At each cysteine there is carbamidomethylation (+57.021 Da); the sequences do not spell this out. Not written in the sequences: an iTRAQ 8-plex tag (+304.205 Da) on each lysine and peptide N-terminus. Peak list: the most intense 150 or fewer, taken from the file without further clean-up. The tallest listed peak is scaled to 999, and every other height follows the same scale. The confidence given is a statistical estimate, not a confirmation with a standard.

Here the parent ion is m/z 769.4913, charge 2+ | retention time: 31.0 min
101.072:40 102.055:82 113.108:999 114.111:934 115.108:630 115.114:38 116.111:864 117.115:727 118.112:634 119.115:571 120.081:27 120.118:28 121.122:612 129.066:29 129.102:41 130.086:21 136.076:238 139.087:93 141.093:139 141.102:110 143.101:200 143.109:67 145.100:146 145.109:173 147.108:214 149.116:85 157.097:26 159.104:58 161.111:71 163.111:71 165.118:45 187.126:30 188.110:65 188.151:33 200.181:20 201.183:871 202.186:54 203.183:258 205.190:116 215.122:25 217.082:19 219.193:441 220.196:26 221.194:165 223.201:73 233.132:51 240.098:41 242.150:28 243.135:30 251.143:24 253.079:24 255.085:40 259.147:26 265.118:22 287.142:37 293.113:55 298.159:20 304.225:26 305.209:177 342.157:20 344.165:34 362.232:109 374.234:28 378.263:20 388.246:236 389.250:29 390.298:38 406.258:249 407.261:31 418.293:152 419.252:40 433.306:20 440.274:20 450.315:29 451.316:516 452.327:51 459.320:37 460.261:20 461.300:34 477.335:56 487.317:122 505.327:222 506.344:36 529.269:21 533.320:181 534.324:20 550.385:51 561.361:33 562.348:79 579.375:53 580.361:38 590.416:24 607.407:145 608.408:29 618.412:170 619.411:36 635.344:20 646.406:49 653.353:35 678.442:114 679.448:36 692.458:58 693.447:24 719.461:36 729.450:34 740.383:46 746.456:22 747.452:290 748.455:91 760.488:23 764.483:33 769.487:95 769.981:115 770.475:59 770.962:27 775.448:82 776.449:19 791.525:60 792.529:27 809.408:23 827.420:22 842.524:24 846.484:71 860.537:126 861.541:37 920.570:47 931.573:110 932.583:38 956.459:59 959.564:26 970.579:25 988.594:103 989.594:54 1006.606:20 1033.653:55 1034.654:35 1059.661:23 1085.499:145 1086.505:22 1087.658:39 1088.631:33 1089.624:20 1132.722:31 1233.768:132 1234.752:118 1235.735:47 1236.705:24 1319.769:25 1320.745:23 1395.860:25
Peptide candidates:
1. TVLELAGVK (firm, 99%)
Modified residues: only the fixed ones
Molecular formula: C56[13C]14H124N16[15N]2O19
Theoretical neutral mass: 1536.9701 Da
Precursor error: -1.3 ppm
Intensity explained: 57%
Cleavages seen: 8 of 8
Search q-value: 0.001
Source protein: Small ribosomal subunit protein uS5 (rpsE, B0JHY7)
Residues: 120-128
Organism: Microcystis aeruginosa
Neutral mass: 1536.968 Da
Residues the ladder does not order: none
Peaks accounted for: 113.108 -> reporter ion; 114.111 -> reporter ion; 116.111 -> reporter ion; 117.115 -> reporter ion; 118.112 -> reporter ion; 115.108 -> reporter ion; 121.122 -> reporter ion; 119.115 -> reporter ion; 451.316 -> y1; 747.452 -> b4; 406.258 -> b1; 505.327 -> b2; 305.209 -> tag ion; 618.412 -> b3; 607.407 -> y3; 860.537 -> b5; 487.317 -> b2-H2O; 678.442 -> y4; 931.573 -> b6; 988.594 -> b7; 769.487 -> parent++; 748.455 -> b4 13C; 102.055 -> immonium E; 791.525 -> y5; 477.335 -> a2; 1033.653 -> y7; 989.594 -> b7 13C; 550.385 -> y2; 920.570 -> y6; 1087.658 -> b8; 932.583 -> b6 13C; 115.114 -> reporter ion; 861.541 -> b5 13C; 619.411 -> b3 13C; 679.448 -> y4 13C; 719.461 -> a4; 1034.654 -> y7 13C; 1132.722 -> y8; 407.261 -> b1 13C; 608.408 -> y3 13C; 120.118 -> reporter ion; 242.150 -> internal LAG; 792.529 -> y5 13C; 970.579 -> b7-H2O; 590.416 -> a3; 842.524 -> b5-H2O; 760.488 -> parent-H2O++; 1059.661 -> a8; 378.263 -> a1; 433.306 -> y1-H2O

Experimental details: The material is from Microcystis aeruginosa. Sample details: strain: FACHB-905; material: cells; medium: BG-11 with varied phosphorus; time: 7 days; mixed conditions: phosphorus 5.4 mg/L (2 replicates), 0.054 mg/L (3 replicates), 0 mg/L (3 replicates); fraction: SCX fraction 6. Proteins were subjected to digestion with trypsin. Spectra from Q Exactive HF, fragmentation method HCD.